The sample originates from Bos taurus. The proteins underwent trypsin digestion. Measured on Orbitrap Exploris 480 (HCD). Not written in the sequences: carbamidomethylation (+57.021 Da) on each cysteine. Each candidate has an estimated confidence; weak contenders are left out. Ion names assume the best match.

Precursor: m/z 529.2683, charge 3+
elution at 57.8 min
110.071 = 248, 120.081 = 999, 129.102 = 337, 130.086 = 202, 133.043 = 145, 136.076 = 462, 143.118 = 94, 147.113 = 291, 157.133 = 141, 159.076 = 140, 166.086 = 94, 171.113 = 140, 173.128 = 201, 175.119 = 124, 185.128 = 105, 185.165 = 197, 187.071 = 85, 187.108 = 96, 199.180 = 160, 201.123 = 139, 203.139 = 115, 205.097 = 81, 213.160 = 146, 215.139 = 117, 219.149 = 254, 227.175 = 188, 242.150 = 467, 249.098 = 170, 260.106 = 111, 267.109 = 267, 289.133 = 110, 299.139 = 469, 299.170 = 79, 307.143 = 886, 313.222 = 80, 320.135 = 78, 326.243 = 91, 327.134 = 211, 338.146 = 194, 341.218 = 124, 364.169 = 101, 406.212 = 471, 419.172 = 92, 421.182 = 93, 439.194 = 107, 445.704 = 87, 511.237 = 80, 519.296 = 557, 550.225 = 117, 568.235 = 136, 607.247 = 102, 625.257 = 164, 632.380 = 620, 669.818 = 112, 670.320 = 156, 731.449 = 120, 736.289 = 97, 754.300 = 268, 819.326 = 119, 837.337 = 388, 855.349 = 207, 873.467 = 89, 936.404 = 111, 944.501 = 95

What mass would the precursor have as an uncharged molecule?
1584.783 Da [(m/z − 1.00728) × 3].

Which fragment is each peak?
immonium H at 110.07, y1-H2O at 129.10, y1-NH3 at 130.09, immonium C(cam) at 133.04, y1 at 147.11, internal EG-CO at 159.08, internal TV-CO at 173.13, internal VI-CO at 185.17, internal EG at 187.07, internal IL-CO at 199.18, internal TV at 201.12, internal VI at 213.16, internal IL at 227.18, b2-H2O at 249.10, internal VC at 260.11, b2 at 267.11, y2-H2O at 289.13, y2 at 307.14, b3-H2O at 320.14, internal VIL at 326.24, b3 at 338.15, y3 at 406.21, b8-H2O++ at 419.17, b4-H2O at 421.18, b4 at 439.19, y4 at 519.30, b5-H2O at 550.23, b5 at 568.24, b6-H2O at 607.25, b6 at 625.26, y5 at 632.38, y6 at 731.45, b7-H2O at 736.29, b7 at 754.30, b8-H2O at 837.34, b8 at 855.35, b9-H2O at 936.40

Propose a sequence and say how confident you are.
EHATEGETVILVCK (very strong, 99%)